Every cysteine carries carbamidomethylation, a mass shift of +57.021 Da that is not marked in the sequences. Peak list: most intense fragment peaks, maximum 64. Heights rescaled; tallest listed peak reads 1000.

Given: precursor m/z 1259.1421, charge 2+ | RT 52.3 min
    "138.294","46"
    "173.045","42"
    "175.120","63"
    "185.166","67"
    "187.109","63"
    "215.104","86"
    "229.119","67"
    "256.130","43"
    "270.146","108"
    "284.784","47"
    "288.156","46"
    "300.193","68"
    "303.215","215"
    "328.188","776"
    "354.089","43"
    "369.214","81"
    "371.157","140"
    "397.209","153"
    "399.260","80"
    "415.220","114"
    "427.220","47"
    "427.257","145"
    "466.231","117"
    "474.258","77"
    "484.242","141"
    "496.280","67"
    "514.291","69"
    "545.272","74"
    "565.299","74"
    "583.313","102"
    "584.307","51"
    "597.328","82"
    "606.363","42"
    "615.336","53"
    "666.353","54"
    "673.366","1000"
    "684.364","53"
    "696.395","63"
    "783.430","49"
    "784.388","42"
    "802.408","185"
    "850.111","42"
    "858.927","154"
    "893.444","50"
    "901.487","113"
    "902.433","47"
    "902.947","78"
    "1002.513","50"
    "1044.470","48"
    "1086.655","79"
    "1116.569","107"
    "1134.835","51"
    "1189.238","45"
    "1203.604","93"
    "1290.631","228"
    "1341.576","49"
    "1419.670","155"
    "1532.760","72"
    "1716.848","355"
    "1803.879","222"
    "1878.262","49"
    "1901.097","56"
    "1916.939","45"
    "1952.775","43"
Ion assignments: y2 +RK at 303.22 | y6 at 673.37 | y7 +E at 802.41 | y8 +V at 901.49 | y10 +SQ at 1116.57 | y11 +S at 1203.60 | y12 +S at 1290.63 | y13 +E at 1419.67 | y14 +L at 1532.76 | y16 +PS at 1716.85 | y16 2+ at 858.93 | y17 +S at 1803.88 | y17 2+ at 902.43 | y19 2+ +SL at 1002.51 | b2 +VD at 215.10 | b3 +L at 328.19 | b4 +V at 427.26 | b5 +S at 514.29 | y17-H2O 2+ at 893.44 | b5-H2O at 496.28 | b6-H2O at 583.31 | b7-H2O at 696.40 | b8-H2O at 783.43 | a2 at 187.11 | a3 at 300.19 | a4 at 399.26 | internal-DL at 229.12 | internal-PGT at 256.13 | internal-SSL-H2O at 270.15 | internal-SSL at 288.16 | internal-PGTD at 371.16 | internal-DLVS at 415.22 | internal-PSLE at 427.22
Peptide call: VDLVSSLSPSLESSSQVEPGTDRK
Match probability: 0.99
Alternatives: none
Mods: none; Molecular formula: C105H177N29O42; Monoisotopic mass: 2516.2606 Da; Bonds covered: 15 of 23; Organism: Homo sapiens; Observed mass: 2516.270 Da; Residues whose order the peaks leave open: V1-D2, S6-L7, P9-S10, S15-Q16, P19-D22, R23-K24

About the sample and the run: Taxonomy: Homo sapiens. The sample: clinical group: histologically normal; time: adult; material: heart; extract: basic reversed-phase peptide fractionation; method: basic reversed-phase fractionation, LTQ Orbitrap Velos; fraction: 23. Fragmentation method: HCD.